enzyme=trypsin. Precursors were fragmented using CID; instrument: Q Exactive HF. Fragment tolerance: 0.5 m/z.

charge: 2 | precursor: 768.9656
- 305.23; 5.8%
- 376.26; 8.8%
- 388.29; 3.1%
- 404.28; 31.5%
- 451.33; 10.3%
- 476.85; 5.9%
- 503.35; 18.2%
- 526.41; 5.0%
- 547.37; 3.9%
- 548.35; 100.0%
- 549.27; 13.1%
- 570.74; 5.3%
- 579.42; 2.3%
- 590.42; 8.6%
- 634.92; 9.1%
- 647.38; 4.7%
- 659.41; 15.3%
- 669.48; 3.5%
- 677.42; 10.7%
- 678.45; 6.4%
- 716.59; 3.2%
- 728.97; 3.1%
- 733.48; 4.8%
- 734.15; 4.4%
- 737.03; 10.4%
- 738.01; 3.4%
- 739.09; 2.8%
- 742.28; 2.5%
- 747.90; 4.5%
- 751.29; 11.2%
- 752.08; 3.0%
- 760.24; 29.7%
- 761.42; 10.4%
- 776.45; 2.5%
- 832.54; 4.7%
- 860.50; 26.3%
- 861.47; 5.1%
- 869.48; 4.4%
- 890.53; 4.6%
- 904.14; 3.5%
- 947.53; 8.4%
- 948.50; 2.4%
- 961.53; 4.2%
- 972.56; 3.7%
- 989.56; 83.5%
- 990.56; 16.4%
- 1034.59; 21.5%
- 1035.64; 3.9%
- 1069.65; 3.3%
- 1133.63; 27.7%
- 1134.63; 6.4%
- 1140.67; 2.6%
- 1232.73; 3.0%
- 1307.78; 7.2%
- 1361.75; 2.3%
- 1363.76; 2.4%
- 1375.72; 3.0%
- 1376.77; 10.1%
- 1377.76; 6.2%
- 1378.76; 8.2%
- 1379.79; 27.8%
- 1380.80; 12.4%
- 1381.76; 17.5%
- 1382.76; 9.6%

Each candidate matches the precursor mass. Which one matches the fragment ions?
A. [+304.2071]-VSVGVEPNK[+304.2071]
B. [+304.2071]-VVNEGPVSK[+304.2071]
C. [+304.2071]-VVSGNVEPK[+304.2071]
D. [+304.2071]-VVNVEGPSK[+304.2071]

(C)
Matching b and y ions: 8 for A, 6 for B, 16 for C and 7 for D.

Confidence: 99%
Peak annotations: 548.35 [y2]; 989.56 [b7]; 404.28 [b1]; 760.24 [prec-H2O(2+)]; 1133.63 [y8]; 860.50 [b6]; 1034.59 [y7]; 503.35 [b2]; 990.56 [b7 isotope]; 659.41 [y3-H2O]; 549.27 [y2 isotope]; 677.42 [y3]; 451.33 [y1]; 376.26 [a1]; 590.42 [b3]; 947.53 [y6]; 1134.63 [y8 isotope]; 861.47 [b6 isotope]; 733.48 [a5]; 647.38 [b4]; 832.54 [a6]; 890.53 [y5]; 961.53 [a7]; 1035.64 [y7 isotope]; 972.56 [b7-NH3]; 1069.65 [b8-NH3]; 776.45 [y4]; 948.50 [y6 isotope]